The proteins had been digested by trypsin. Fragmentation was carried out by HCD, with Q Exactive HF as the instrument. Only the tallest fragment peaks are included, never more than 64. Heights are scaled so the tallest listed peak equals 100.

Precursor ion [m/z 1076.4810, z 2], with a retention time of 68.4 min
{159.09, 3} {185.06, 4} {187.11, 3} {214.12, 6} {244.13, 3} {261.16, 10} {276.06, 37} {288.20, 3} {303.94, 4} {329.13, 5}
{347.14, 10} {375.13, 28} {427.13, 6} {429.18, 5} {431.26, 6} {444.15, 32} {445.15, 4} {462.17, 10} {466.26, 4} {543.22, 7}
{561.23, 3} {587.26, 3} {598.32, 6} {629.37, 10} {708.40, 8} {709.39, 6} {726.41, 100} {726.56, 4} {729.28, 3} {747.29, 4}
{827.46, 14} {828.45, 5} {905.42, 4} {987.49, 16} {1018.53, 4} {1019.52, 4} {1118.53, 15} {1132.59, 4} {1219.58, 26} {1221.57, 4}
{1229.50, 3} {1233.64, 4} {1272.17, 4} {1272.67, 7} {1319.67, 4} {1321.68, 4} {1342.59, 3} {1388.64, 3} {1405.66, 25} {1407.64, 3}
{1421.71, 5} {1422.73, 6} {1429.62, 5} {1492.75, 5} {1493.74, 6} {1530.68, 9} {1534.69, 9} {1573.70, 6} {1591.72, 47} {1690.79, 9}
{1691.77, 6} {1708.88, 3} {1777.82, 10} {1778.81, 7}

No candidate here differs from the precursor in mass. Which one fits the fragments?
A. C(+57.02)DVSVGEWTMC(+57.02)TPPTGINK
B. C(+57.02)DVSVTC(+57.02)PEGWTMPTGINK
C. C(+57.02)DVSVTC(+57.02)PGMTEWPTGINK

Selected: A, C(+57.02)DVSVGEWTMC(+57.02)TPPTGINK. The number of matched b and y ions is 18 for A, 10 for B and 10 for C.

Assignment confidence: 0.99
Marked peaks:
ion	m/z
y2 +NK	261.16
y4 +GI	431.26
y6 +PT	629.37
y7 +P	726.41
y8 +T	827.46
y9 +C(+57.02)	987.49
y10 +M	1118.53
y11 +T	1219.58
y12 +W	1405.66
y13 +E	1534.69
y14 +G	1591.72
y15 +V	1690.79
y16 +S	1777.82
b2 +C(+57.02)D	276.06
b3 +V	375.13
b4 +S	462.17
b5 +V	561.23
b7 +GE	747.29
y2-NH3	244.13
y7-H2O	708.40
y7-NH3	709.39
y12-NH3	1388.64
y14-H2O	1573.70
b4-H2O	444.15
b5-H2O	543.22
b7-H2O	729.28
a3	347.14
int VS	187.11
int PPTGI	466.26
imm W	159.09